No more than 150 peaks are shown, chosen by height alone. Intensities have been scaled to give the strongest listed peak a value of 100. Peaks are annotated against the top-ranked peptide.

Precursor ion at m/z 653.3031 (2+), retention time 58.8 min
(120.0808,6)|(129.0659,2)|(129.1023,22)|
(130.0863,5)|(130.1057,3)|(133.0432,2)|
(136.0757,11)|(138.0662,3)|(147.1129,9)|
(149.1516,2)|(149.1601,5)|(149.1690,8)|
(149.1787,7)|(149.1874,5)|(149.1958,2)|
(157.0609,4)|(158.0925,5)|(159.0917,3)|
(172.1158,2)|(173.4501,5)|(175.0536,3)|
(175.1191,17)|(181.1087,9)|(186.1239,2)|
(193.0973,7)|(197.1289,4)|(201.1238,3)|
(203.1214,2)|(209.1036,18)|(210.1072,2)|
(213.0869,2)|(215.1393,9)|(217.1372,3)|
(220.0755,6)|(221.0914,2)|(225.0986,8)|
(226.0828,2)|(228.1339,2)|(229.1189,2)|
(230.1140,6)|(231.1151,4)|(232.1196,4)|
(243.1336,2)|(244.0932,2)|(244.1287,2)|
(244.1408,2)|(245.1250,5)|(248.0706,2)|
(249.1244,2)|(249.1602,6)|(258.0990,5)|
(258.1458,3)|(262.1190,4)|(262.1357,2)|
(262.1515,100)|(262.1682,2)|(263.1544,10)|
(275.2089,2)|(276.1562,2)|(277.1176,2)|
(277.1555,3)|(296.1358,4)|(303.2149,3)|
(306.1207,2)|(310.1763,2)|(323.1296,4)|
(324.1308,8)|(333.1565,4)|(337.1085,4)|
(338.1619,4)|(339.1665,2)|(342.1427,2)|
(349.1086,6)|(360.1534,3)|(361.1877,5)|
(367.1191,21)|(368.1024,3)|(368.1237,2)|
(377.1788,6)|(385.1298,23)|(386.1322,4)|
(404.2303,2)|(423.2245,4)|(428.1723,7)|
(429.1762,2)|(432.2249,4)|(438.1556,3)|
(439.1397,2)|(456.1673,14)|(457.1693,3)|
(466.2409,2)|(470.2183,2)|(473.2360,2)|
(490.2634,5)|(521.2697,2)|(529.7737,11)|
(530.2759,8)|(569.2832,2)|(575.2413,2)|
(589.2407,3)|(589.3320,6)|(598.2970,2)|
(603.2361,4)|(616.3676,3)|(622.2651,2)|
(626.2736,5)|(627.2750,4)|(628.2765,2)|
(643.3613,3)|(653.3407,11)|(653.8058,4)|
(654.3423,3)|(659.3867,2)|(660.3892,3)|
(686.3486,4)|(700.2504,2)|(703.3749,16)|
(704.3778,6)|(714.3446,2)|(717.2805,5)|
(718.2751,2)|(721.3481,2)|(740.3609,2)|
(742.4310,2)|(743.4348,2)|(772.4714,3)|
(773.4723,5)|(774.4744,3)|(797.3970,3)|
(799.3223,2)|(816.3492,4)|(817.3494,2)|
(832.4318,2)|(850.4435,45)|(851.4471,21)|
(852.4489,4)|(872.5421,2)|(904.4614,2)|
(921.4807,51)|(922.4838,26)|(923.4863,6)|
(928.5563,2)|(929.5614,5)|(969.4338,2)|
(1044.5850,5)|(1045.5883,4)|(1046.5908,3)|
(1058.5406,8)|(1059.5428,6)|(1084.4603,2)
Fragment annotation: imm F at 120.0808; a1+ at 133.0432; y1-NH3+ at 158.0925; y1+ at 175.1191; int(HA-CO) at 181.1087; int(LD-CO) at 201.1238; int(HA) at 209.1036; int(HA) iso1 at 210.1072; a2+ at 220.0755; int(SH) at 225.0986; int(LD) at 229.1189; y2-H2O+ at 244.1408; y2-NH3+ at 245.1250; b2+ at 248.0706; int(FN) at 262.1190; y2+ at 262.1515; y2+ iso1 at 263.1544; int(SHA) at 296.1358; int(AFN) at 333.1565; y3-NH3+ at 360.1534; int(FNV) at 361.1877; b3-H2O+ at 367.1191; b3-H2O+ iso1 at 368.1237; y3+ at 377.1788; b3+ at 385.1298; b3+ iso1 at 386.1322; a4+ at 428.1723; a4+ iso1 at 429.1762; int(AFNV) at 432.2249; b4-H2O+ at 438.1556; b4+ at 456.1673; b4+ iso1 at 457.1693; int(HAFN) at 470.2183; y4-NH3+ at 473.2360; y4+ at 490.2634; y9++ at 529.7737; y9++ iso1 at 530.2759; a5+ at 575.2413; y5+ at 589.3320; b5+ at 603.2361; y6-NH3+ at 686.3486; b6-NH3+ at 700.2504; y6+ at 703.3749; y6+ iso1 at 704.3778; b6+ at 717.2805; b7-NH3+ at 799.3223; b7+ at 816.3492; b7+ iso1 at 817.3494; y7-H2O+ at 832.4318; y7+ at 850.4435; y7+ iso1 at 851.4471; y7+ iso2 at 852.4489; y8-NH3+ at 904.4614; y8+ at 921.4807; y8+ iso1 at 922.4838; y8+ iso2 at 923.4863; y9+ at 1058.5406; y9+ iso1 at 1059.5428
Candidates, best first: {"C[+57.0215]SHAFNVLDSR": 0.99}
Molecular formula: C54H84N18O18S
Theoretical neutral mass: 1304.5932 Da
Precursor mass error: -1.2 ppm
Share of listed intensity explained: 63%
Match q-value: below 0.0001
Protein's organism: Fusobacterium nucleatum
Residues whose order the peaks leave open: C1-S2

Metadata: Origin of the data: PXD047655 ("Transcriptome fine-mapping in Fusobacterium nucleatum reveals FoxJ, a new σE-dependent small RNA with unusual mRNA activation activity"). Sample origin: Fusobacterium nucleatum subsp. nucleatum ATCC 23726. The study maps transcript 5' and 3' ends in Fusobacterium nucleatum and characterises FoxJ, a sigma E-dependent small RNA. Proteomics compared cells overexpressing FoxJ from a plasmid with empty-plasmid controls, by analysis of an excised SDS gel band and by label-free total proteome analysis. The sample: strain: ATCC 23726; material: cells; genome: NZ_CP028109.1. Proteolysis was carried out with trypsin. Run on Orbitrap Fusion, fragmented with HCD.